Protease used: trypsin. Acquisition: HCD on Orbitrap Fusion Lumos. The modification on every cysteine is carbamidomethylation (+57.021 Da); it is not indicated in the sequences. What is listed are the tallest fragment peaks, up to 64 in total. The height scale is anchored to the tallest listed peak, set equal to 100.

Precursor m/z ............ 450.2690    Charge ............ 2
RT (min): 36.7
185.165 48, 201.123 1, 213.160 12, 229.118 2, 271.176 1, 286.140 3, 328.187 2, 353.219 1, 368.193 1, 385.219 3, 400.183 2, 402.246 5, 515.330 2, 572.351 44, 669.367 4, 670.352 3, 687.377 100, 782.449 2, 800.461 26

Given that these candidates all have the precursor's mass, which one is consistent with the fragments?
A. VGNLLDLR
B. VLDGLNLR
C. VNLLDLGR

Pick B, VLDGLNLR. Count of matched b and y ions: 1 for A, 7 for B and 1 for C.

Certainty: very strong, 99%
Fragment annotation:
402.246 → y3
515.330 → y4
572.351 → y5
687.377 → y6
800.461 → y7
213.160 → b2
328.187 → b3
271.176 → y2-NH3
385.219 → y3-NH3
669.367 → y6-H2O
670.352 → y6-NH3
782.449 → y7-H2O
185.165 → a2
201.123 → internal LD-CO
229.118 → internal LD
286.140 → internal LDG
400.183 → internal DGLN